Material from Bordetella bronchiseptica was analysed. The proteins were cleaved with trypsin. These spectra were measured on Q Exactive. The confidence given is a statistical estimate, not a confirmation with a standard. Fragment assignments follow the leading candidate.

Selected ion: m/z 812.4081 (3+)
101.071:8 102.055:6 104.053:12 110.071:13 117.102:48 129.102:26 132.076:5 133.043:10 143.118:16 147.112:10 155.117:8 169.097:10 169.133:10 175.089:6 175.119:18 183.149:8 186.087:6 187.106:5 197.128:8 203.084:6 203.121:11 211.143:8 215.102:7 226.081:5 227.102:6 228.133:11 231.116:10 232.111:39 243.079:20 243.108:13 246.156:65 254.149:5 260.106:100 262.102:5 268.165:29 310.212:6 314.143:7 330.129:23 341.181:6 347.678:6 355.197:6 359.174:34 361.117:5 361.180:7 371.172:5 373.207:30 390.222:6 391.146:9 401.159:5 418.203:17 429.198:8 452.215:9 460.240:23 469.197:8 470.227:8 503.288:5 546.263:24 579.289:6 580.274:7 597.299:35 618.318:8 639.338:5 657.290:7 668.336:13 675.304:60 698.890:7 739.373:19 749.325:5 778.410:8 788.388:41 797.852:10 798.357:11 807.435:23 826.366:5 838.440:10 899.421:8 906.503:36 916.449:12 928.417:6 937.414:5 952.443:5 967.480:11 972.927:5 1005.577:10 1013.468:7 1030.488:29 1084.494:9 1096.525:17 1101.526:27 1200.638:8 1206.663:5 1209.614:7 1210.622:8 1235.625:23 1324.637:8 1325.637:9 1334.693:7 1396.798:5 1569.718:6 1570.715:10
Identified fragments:
175.119  y1 +R
246.156  y2 +A
361.180  y3 +D
418.203  y4 +G
546.263  y5 +Q
675.304  y6 +E
788.388  y7 +I
916.449  y8 +Q
1030.488  y9 +N
1101.526  y10 +A
355.197  b3 +KPE
597.299  b5 +NQ
347.678  b6(2+) +P
807.435  b7 +L
906.503  b8 +V
1005.577  b9 +V
503.288  b9(2+)
1235.625  b11 +DD
618.318  b11(2+)
1334.693  b12 +V
657.290  y6-H2O
899.421  y8-NH3
1013.468  y9-NH3
1084.494  y10-NH3
1096.525  y20-H2O(2+)
169.097  b3-H2O(2+)
452.215  b4-NH3
579.289  b5-H2O
580.274  b5-NH3
310.212  internal PLV
314.143  internal ANQ
330.129  internal VDD
429.198  internal VVDD
639.338  internal PLVVDD
101.071  imm Q
102.055  imm E
Hits:
1. KPENQPLVVDDVANQIEQGDAR [near certain, 99%]
Mods: none; Chemical formula: C102H167N31O38; Explained intensity: 43%; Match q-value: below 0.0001; Neutral mass: 2434.202 Da
Probable second peptide in the scan: VC(cam)VMASSEGGMDIEEVAAHSPEK/3 at m/z 811.70, with y1 147.112, b2 260.106, b3 359.174, y3 373.207, y4 460.240, y6 668.336, y7 739.373, y8 838.440, y9 967.480, y11 1209.614, y12 1324.637, y15 1569.718